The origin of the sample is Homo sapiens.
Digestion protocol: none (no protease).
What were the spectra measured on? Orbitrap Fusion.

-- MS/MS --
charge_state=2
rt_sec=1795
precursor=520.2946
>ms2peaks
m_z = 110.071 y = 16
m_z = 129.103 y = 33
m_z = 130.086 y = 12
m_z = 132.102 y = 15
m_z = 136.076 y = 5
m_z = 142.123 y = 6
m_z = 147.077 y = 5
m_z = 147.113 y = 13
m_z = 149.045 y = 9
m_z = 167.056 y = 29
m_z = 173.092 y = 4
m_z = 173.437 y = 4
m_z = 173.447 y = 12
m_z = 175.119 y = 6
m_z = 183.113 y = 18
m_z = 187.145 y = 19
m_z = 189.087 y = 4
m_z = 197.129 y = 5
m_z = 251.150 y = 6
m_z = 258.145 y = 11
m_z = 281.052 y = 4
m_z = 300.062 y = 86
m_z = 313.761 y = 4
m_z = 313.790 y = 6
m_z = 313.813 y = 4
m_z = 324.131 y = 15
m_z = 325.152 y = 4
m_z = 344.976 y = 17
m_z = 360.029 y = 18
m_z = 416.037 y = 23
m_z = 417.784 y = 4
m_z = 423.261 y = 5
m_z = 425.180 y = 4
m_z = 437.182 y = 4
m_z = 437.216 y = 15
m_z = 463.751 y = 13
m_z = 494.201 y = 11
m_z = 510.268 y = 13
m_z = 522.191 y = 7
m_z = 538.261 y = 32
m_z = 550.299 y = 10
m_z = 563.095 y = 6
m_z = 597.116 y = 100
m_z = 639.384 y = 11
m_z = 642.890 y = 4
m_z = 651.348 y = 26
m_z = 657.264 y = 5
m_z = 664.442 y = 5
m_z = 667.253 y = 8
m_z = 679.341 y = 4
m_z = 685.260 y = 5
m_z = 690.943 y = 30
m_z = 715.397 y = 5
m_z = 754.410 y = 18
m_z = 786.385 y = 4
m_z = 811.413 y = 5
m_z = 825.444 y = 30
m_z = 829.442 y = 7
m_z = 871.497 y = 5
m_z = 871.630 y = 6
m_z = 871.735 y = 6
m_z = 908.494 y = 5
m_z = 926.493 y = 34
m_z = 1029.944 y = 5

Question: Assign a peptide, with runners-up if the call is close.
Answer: ITADHLIEK
How sure: confident

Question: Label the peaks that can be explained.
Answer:
| m/z | ion |
|---|---|
| 110.071 | imm H |
| 129.103 | y1-H2O |
| 130.086 | y1-NH3 |
| 147.113 | y1 |
| 187.145 | a2 |
| 197.129 | b2-H2O |
| 258.145 | y2-H2O |
| 324.131 | int. ADH |
| 425.180 | int. TADH |
| 437.216 | int. ADHL |
| 463.751 | y8++ |
| 510.268 | a5 |
| 538.261 | b5 |
| 639.384 | y5 |
| 651.348 | b6 |
| 754.410 | y6 |
| 825.444 | y7 |
| 908.494 | y8-H2O |
| 926.493 | y8 |